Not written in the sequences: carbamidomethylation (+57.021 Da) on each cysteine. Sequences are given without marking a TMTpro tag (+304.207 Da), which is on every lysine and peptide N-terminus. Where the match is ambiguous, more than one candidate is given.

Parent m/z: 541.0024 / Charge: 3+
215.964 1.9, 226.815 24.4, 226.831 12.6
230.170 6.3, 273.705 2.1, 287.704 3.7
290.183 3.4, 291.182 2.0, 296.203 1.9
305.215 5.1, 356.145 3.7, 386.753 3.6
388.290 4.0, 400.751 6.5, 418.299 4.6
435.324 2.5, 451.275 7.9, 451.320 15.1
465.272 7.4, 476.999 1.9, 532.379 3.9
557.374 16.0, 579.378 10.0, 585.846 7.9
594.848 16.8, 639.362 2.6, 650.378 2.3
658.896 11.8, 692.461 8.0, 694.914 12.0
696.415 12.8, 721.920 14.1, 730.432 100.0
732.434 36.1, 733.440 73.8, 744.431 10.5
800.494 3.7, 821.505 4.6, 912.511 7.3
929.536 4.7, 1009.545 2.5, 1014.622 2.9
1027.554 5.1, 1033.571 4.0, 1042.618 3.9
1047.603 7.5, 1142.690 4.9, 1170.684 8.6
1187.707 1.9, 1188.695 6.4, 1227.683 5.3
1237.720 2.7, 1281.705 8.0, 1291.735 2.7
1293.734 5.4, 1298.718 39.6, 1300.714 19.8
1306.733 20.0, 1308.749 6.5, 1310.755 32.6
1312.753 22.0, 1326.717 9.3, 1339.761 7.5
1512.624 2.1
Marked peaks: 451.320 = y1, 579.378 = y2, 692.461 = y3, 821.505 = y4, 1047.603 = y6, 418.299 = b1, 287.704 = b2²⁺, 800.494 = b4, 400.751 = b4²⁺, 929.536 = b5, 465.272 = b5²⁺, 1042.618 = b6, 1170.684 = b7, 585.846 = b7²⁺, 557.374 = b2-NH3, 912.511 = b5-NH3, 1014.622 = a6, 1142.690 = a7, 305.215 = intact tag
Possible identities:
#1 LRPEELQK (confidence 99%)
PTMs: only the fixed ones; Formula: C60[13C]14H127N15[15N]4O20; Precursor error: -0.1 ppm; Explained intensity: 19%; Backbone bonds with an ion: 6 of 7; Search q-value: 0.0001; Neutral mass: 1619.985 Da; Stretches of unproven order: P3-E4

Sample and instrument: Digestion of the proteins employed trypsin. Mass spectrometer used: Orbitrap Fusion Lumos.